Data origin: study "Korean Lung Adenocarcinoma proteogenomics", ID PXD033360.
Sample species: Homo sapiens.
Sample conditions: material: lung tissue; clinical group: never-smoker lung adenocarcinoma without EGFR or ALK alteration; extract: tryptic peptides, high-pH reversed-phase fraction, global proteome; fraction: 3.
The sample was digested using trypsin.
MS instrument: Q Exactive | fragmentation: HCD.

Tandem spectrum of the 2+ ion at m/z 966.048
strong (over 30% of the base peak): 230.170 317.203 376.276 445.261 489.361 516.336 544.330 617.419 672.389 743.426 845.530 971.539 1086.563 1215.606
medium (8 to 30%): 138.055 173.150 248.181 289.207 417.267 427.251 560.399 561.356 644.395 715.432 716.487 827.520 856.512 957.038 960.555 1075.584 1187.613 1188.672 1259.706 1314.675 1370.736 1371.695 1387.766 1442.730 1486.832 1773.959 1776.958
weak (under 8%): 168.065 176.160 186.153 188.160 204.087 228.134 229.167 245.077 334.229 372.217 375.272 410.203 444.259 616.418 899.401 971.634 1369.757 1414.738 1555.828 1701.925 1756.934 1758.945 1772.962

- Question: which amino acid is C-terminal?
  K, lysine.

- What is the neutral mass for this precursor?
  The m/z less the proton mass (1.00728), all multiplied by 2, is 1930.081 Da.

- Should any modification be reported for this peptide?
  Yes: a TMT 6/10/11-plex tag on the N-terminus and a TMT 6/10/11-plex tag on K14.

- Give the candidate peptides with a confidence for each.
  * (tmt)-SQVQALDDEVGALK(tmt)	0.99

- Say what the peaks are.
  228.134 -> int(QV), 230.170 -> whole tag, 245.077 -> int(DE), 289.207 -> a1, 317.203 -> b1, 376.276 -> y1, 417.267 -> a2, 427.251 -> b2-H2O, 445.261 -> b2, 489.361 -> y2, 516.336 -> a3, 544.330 -> b3, 560.399 -> y3, 617.419 -> y4, 644.395 -> a4, 672.389 -> b4, 715.432 -> a5, 716.487 -> y5, 743.426 -> b5, 827.520 -> y6-H2O, 845.530 -> y6, 856.512 -> b6, 957.038 -> prec-H2O²⁺, 960.555 -> y7, 971.539 -> b7, 1075.584 -> y8, 1086.563 -> b8, 1187.613 -> a9, 1188.672 -> y9, 1215.606 -> b9, 1259.706 -> y10, 1314.675 -> b10, 1369.757 -> y11-H2O, 1370.736 -> y11-NH3, 1371.695 -> b11, 1387.766 -> y11, 1414.738 -> a12, 1442.730 -> b12, 1486.832 -> y12, 1555.828 -> b13

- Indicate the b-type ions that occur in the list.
  b1, b2, b3, b4, b5, b6, b7, b8, b9, b10, b11, b12 and b13.